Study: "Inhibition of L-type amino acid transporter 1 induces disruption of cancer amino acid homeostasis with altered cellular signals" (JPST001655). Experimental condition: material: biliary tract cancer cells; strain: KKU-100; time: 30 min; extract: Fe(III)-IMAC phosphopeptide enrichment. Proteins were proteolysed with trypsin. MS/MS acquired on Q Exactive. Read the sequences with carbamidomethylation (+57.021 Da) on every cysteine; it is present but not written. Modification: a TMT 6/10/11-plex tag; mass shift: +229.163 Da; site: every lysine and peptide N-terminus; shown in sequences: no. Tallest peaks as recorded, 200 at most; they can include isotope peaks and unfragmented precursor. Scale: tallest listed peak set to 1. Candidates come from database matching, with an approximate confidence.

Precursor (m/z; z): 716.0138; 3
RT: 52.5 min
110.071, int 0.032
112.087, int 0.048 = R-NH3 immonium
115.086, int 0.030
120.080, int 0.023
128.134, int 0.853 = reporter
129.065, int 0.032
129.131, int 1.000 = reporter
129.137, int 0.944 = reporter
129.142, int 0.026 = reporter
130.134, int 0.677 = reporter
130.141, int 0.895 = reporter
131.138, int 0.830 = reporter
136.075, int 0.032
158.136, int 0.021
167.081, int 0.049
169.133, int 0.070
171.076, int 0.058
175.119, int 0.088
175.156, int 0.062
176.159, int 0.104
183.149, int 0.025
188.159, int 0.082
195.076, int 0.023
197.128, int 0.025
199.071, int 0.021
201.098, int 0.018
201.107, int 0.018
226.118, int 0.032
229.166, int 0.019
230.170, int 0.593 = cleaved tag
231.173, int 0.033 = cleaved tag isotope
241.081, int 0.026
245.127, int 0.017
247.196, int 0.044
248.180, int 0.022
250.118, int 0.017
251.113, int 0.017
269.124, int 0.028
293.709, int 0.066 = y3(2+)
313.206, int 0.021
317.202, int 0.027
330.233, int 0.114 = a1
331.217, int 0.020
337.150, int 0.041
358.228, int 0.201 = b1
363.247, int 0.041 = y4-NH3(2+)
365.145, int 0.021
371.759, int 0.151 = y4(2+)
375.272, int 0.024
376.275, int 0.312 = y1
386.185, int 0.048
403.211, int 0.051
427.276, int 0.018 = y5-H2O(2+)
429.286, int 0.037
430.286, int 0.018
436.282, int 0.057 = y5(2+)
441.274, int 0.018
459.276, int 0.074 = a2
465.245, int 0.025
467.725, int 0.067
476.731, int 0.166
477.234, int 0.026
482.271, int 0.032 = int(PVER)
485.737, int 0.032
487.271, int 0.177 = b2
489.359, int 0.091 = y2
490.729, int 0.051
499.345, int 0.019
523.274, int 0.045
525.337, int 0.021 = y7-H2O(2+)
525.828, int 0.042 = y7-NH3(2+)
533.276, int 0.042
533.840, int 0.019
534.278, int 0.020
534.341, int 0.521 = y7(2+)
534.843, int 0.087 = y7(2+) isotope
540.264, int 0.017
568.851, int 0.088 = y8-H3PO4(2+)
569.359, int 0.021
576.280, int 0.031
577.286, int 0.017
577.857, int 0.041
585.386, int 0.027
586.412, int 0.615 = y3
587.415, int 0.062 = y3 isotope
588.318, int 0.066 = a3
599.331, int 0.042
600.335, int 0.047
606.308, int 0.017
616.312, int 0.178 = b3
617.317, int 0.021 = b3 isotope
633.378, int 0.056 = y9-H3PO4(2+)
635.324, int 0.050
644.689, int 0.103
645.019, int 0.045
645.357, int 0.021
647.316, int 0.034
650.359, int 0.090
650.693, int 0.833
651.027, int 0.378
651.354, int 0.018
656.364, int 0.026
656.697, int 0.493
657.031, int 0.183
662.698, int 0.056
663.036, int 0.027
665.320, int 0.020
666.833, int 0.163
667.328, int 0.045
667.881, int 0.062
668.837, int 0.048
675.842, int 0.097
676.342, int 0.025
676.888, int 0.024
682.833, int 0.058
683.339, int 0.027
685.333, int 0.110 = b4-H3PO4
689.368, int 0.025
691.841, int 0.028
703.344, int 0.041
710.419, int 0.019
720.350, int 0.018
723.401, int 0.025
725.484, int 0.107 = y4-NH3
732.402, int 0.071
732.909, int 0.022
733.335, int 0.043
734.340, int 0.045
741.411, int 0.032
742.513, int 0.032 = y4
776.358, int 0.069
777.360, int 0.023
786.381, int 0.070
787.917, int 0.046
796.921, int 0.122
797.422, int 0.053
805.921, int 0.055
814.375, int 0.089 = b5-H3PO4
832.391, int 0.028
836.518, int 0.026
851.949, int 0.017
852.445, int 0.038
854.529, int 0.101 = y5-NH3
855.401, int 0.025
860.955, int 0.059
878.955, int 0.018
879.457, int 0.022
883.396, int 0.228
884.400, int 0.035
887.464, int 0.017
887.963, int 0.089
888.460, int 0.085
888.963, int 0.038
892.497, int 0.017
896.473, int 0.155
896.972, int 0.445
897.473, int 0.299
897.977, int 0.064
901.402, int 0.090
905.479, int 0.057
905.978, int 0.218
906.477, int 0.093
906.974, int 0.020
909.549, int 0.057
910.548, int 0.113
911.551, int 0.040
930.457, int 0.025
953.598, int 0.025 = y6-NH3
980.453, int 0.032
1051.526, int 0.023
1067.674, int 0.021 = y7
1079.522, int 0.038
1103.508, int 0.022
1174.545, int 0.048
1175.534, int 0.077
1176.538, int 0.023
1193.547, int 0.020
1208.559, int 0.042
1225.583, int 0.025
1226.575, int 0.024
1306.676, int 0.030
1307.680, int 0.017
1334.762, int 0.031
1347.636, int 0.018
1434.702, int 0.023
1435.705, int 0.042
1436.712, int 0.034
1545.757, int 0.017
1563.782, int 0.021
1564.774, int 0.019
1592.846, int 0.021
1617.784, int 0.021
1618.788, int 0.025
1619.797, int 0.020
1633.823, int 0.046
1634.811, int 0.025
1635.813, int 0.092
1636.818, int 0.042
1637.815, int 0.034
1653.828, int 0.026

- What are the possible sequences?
  QEES(+79.97)ES(+79.97)PVERPLK
Match confidence: 99%
Next best: -